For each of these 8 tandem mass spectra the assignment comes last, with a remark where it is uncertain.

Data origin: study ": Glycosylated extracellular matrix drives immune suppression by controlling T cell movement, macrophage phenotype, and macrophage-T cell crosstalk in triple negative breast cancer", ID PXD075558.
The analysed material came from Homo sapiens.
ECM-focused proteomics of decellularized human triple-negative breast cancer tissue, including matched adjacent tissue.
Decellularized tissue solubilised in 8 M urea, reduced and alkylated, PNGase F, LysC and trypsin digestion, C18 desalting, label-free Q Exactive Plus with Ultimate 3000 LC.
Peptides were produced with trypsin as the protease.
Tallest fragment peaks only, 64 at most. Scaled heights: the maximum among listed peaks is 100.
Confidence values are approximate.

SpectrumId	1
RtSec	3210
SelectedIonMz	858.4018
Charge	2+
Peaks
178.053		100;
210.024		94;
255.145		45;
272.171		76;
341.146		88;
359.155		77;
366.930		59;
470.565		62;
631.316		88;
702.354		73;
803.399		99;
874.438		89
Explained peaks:
272.171 y(2) +PR
631.316 y(6)
702.354 y(7) +A
803.399 y(8) +T
874.438 y(9) +A
359.155 b(4)
255.145 y(2)-NH3
341.146 b(4)-H2O
Candidate: (+42.01)-ATSGANGPGSATASASNPR (confidence 0.90)
Modified residues: acetylation on the N-terminus

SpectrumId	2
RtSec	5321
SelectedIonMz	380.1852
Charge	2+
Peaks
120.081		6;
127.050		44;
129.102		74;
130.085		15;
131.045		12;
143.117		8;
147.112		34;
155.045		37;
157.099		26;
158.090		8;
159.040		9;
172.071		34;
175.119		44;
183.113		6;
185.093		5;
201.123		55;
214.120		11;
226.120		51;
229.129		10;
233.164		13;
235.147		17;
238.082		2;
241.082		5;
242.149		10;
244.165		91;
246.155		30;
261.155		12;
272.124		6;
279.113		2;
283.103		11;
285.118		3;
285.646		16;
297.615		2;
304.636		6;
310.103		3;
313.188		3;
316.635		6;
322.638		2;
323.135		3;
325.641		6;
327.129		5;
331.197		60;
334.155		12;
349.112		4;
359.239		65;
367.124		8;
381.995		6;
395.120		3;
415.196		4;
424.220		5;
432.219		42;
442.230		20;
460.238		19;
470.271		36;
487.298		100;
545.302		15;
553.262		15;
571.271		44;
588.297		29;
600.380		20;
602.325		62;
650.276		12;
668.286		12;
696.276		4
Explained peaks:
147.112 y(1) +K
244.165 y(2) +P
331.197 y(3) +S
460.238 y(4) +E
588.297 y(5) +Q
172.071 b(2) +GN
129.102 y(1)-H2O
130.085 y(1)-NH3
313.188 y(3)-H2O
442.230 y(4)-H2O
571.271 y(5)-NH3
285.646 y(5)-H2O^2+
155.045 b(2)-NH3
283.103 b(3)-NH3
Candidate: GNQESPK (confidence 0.98)
Modified residues: none

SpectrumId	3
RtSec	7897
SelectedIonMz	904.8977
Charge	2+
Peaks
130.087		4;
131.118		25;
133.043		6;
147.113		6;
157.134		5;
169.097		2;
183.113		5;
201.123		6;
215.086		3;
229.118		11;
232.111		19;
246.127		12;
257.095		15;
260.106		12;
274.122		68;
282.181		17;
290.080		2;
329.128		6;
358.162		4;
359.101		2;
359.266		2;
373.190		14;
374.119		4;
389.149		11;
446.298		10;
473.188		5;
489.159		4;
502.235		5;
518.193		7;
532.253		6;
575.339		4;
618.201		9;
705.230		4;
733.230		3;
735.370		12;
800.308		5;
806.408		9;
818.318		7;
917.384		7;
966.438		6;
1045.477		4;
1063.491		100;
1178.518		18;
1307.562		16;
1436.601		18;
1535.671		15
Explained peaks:
147.113 y(1) +K
359.266 y(3) +LV
446.298 y(4) +S
575.339 y(5) +E
735.370 y(6) +C(+57.02)
806.408 y(7) +A
966.438 y(8) +C(+57.02)
1063.491 y(9) +P
532.253 y(9)^2+
1178.518 y(10) +D
1307.562 y(11) +E
1436.601 y(12) +E
1535.671 y(13) +V
274.122 b(2) +IC(+57.02)
373.190 b(3) +V
502.235 b(4) +E
130.087 y(1)-NH3
1045.477 y(9)-H2O
246.127 a(2)
183.113 internal SL-H2O
201.123 internal SL
229.118 internal VE
232.111 internal C(+57.02)V-CO
260.106 internal C(+57.02)V
290.080 internal C(+57.02)E
329.128 internal PC(+57.02)A
358.162 internal VEE
374.119 internal EED
389.149 internal C(+57.02)VE
473.188 internal VEED
489.159 internal PC(+57.02)AC(+57.02)
518.193 internal C(+57.02)VEE
618.201 internal PC(+57.02)AC(+57.02)E
705.230 internal PC(+57.02)AC(+57.02)ES
133.043 imm(C(cam))
Candidate: IC(+57.02)VEEDPC(+57.02)AC(+57.02)ESLVK (confidence 0.99)
Modified residues: carbamidomethylation on C2, carbamidomethylation on C8 and carbamidomethylation on C10

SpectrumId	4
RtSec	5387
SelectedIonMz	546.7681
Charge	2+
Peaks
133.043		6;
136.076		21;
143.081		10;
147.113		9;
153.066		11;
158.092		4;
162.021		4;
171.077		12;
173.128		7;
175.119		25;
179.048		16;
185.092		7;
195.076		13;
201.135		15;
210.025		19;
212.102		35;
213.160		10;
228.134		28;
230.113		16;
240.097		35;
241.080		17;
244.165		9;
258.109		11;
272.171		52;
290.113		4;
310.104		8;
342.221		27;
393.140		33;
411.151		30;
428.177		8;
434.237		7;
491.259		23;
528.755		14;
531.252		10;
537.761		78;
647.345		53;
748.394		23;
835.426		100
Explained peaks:
175.119 y(1) +R
434.237 y(4) +GTT
491.259 y(5) +G
647.345 y(7) +VG
748.394 y(8) +T
835.426 y(9) +S
258.109 b(2) +QE
158.092 y(1)-NH3
531.252 y(6)-NH3
240.097 b(2)-H2O
241.080 b(2)-NH3
428.177 b(4)-H2O
230.113 a(2)
537.761 precursor-H2O^2+
Candidate: QESTVGGGTTR (confidence 0.99)
Modified residues: none

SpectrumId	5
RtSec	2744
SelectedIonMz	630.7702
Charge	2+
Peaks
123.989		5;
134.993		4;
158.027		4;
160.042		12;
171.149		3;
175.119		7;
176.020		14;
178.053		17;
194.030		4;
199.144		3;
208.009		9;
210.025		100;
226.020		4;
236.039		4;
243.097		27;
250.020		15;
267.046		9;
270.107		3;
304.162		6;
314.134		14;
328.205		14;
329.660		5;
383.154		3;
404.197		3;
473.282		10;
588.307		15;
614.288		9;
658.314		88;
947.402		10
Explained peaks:
175.119 y(1) +R
304.162 y(2) +E
658.314 y(6)
329.660 y(6)^2+
947.402 y(9) +SSD
243.097 b(2) +(+42.01)-AE
314.134 b(3) +A
383.154 b(4)-H2O
270.107 internal DPG
Candidate: (+42.01)-AEASSDPGAEER (confidence 0.90)
Modified residues: acetylation on the N-terminus

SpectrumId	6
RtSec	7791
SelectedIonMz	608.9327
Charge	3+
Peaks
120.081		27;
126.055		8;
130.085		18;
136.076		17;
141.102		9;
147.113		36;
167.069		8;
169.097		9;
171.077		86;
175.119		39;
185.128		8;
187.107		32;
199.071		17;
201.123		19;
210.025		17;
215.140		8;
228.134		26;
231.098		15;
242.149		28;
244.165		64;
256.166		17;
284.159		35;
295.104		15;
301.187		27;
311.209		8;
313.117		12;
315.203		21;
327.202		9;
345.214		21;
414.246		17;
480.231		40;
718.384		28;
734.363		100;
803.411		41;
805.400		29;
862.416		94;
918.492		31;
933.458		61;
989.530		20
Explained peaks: -
Candidate: not identified

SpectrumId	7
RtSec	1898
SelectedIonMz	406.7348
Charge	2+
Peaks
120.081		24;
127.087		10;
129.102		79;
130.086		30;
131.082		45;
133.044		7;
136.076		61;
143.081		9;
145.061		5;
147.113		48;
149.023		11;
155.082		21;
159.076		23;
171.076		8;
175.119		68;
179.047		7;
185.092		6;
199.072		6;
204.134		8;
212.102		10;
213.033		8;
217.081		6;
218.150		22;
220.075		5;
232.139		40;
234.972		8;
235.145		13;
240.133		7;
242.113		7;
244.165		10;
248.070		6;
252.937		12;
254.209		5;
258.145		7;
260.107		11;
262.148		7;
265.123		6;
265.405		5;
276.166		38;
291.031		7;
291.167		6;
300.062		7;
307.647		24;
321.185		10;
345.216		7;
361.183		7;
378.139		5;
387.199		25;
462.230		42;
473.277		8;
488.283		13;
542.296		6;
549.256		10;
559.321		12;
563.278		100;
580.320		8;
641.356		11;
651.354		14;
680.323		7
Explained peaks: -
Candidate: not identified

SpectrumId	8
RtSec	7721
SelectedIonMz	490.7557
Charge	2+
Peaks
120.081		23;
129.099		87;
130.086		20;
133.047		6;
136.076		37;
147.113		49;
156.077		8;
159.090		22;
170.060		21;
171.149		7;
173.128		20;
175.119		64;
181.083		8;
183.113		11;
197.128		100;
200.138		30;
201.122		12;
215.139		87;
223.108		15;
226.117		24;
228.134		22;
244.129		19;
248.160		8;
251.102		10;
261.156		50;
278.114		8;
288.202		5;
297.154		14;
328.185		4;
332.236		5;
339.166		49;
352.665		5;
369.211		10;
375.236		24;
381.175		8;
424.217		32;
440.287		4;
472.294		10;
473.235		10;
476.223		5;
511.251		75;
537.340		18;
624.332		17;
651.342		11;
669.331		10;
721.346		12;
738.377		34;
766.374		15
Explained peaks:
147.113 y(1) +K
261.156 y(2) +N
424.217 y(3) +Y
511.251 y(4) +S
624.332 y(5) +L
738.377 y(6) +N
130.086 y(1)-NH3
244.129 y(2)-NH3
721.346 y(6)-NH3
339.166 b(3)-H2O
215.139 a(2)
173.128 internal LS-CO
183.113 internal LS-H2O
200.138 internal LN-CO
201.122 internal LS
223.108 internal SY-CO
228.134 internal LN
251.102 internal SY
278.114 internal YN
136.076 imm(Y)
Candidate: ELNLSYNK (confidence 0.98)
Modified residues: none